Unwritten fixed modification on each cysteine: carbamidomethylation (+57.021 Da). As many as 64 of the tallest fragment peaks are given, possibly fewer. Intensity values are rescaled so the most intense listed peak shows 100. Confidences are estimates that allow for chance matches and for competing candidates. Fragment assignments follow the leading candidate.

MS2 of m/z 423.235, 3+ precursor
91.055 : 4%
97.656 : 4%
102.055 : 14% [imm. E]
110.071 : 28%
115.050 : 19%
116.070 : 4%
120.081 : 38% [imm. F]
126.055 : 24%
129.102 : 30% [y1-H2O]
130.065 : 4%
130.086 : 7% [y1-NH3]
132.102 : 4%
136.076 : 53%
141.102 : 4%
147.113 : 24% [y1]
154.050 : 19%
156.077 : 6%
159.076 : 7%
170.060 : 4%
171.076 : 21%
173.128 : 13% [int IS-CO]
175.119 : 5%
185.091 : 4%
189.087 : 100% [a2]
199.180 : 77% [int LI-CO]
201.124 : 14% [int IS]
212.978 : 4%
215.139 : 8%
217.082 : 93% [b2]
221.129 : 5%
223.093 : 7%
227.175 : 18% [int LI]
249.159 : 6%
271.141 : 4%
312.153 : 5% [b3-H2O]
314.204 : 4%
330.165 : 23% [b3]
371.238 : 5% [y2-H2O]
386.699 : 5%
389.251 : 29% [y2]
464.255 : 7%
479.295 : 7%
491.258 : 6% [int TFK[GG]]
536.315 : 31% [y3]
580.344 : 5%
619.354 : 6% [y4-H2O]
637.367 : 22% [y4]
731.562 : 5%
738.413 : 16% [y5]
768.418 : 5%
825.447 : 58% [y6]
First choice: SELISTTFK[GG]K (99%)
Modifications: a diglycine remnant of ubiquitin on K9 | Calculated mass: 1266.6820 Da | Matched intensity: 69% | Cleavages seen: 8 of 9 | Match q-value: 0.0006 | Protein match: Rho-related GTP-binding protein Rho6 (Rnd1, Q8BLR7) | Position in protein: 214-223 | Organism: Mus musculus | Order not shown by the fragments: S1-E2

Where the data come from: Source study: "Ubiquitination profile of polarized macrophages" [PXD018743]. organism=Mus musculus. Conditions of this sample: material: macrophages; treatment: lipopolysaccharide; extract: K-ε-GG ubiquitin remnant peptide enrichment. Proteolytic enzyme: trypsin. The measurements used Q Exactive as the mass spectrometer and HCD for fragmentation.